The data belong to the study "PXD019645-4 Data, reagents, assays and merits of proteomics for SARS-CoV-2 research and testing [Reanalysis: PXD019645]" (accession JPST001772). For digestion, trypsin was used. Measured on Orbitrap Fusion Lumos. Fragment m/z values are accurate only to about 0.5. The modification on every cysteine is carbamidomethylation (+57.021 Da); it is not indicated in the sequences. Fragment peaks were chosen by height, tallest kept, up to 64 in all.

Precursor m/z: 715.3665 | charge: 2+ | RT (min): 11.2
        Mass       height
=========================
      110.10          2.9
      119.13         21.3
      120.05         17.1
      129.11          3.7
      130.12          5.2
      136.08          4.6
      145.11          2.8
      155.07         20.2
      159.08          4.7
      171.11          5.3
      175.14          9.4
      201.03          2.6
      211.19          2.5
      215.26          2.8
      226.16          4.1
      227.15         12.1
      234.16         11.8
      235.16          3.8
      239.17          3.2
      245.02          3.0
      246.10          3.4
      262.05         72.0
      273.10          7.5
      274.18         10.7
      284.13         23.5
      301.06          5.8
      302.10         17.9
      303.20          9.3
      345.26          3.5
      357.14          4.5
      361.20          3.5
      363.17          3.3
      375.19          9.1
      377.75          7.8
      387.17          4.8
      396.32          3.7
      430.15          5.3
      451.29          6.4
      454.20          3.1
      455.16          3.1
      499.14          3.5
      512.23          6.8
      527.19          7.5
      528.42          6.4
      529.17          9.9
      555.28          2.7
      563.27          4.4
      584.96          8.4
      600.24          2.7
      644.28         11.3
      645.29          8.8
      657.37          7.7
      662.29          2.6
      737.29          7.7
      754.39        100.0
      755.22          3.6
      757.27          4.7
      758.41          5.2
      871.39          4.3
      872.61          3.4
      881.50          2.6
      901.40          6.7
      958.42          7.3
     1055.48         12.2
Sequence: TCIPGFPGAPSAVR 99%
PTMs: only the fixed ones
Calculated mass: 1428.7184 Da
Matched intensity: 52%
Backbone bonds with an ion: 10 of 13
Measured neutral mass: 1428.718 Da
Stretches of unproven order: T1-C2, A9-S11
Annotated peaks: 175.14 (y1), 274.18 (y2), 345.26 (y3), 600.24 (y6), 657.37 (y7), 754.39 (y8), 377.75 (y8++), 958.42 (y10), 1055.48 (y11), 584.96 (y12++), 262.05 (b2), 375.19 (b3), 529.17 (b5), 737.29 (y8-NH3), 357.14 (b3-H2O), 454.20 (b4-H2O), 234.16 (a2), 120.05 (immonium F), 755.22 (y8 isotope)